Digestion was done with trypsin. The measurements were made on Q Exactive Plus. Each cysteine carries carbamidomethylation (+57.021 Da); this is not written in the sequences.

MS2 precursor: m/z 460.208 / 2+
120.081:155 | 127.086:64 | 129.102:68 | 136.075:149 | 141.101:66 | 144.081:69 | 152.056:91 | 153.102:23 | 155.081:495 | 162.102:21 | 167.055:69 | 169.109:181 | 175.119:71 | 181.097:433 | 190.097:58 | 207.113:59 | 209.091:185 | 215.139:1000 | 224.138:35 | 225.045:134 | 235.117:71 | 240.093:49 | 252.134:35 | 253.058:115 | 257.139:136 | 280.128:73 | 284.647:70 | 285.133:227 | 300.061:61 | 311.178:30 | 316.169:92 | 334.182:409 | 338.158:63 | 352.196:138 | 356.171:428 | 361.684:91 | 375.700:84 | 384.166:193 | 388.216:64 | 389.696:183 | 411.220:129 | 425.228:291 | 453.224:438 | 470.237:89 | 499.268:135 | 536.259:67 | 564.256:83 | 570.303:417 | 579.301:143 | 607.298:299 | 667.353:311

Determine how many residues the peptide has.
Peptide length = 8 residues.

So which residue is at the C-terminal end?
Valine (V).

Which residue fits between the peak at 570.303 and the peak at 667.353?
The spacing of 97.050 matches proline (P), whose residue mass is 97.053.

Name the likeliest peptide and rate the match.
  AT(ph)PAFHPV (99%)

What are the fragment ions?
y2: 215.139
y3: 352.196
y4: 499.268
y5: 570.303
y6: 667.353
y6^2: 334.182
b2: 253.058
y7-H3PO4^2: 375.700
b2-H3PO4: 155.081
b3-H3PO4: 252.134
b5-H3PO4: 470.237
b6-H3PO4: 607.298
parent-H3PO4^2: 411.220
int HP: 235.117
int FH-CO: 257.139
int FH: 285.133
int AFH: 356.171
int PAFH: 453.224
immonium F: 120.081

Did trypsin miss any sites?
It has none.

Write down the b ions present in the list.
b2.

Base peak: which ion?
The identity of the m/z 215.139 peak is y2: the last 2 residues (PV), charge 1+.

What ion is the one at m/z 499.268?
The ion y4 gives the peak at m/z 499.268; it corresponds to the last 4 residues (FHPV), charge 1+.